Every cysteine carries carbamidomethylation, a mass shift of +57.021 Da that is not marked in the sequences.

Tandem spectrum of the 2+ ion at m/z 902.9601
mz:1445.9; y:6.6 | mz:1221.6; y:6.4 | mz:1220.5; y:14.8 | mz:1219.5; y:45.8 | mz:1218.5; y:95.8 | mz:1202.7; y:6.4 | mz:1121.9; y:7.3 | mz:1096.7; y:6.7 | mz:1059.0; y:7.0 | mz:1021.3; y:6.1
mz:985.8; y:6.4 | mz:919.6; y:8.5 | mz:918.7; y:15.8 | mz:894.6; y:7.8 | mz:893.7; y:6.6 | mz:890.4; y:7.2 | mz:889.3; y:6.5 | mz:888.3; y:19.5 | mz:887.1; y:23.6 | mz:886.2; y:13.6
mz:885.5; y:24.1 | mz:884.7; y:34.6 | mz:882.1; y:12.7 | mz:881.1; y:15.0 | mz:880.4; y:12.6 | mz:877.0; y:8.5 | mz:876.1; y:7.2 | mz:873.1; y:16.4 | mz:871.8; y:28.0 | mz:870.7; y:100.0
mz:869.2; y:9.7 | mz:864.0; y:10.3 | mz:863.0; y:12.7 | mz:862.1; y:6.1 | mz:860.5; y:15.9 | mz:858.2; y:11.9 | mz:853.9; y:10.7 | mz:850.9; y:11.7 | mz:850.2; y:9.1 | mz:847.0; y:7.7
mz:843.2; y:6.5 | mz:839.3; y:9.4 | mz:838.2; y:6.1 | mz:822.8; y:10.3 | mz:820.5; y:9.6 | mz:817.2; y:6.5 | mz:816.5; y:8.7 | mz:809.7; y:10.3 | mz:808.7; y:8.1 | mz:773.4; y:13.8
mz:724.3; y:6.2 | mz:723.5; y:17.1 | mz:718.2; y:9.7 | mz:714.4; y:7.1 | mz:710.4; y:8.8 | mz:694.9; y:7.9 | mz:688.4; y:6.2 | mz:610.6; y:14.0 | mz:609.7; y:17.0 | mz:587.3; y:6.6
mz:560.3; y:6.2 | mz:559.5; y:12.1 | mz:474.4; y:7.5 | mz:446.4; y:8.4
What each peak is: 710.4 = y6, 870.7 = y7 +C, 1218.5 = y10 +PHN, 609.7 = y10 2+, 694.9 = y12 2+ +GI, 1445.9 = y13 +G, 723.5 = y13 2+, 474.4 = b5, 587.3 = b6 +I, 714.4 = y13-H2O 2+, 446.4 = a5, 559.5 = a6, 871.8 = y7 M+1, 1219.5 = y10 M+1
Proposed sequence: IFVGGIPHNCGETELR[+6.0201]
How sure: 0.99
Molecular formula: C72[13C]6H123N23O24S | Explained intensity: 41% | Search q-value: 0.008 | From protein: DAZ-associated protein 1 (DAZAP1, Q96EP5) | Species: Homo sapiens | Measured neutral mass: 1803.906 Da | Residues whose order the peaks leave open: I1-V3, P7-N9, G11-R16

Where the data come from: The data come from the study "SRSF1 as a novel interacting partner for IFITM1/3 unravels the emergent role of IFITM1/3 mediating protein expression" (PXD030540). Derived from Homo sapiens. Proteins were digested with trypsin. Acquisition details: instrument LTQ Orbitrap Elite, fragmentation CID. The fragment scans are low resolution (about ±0.5 m/z).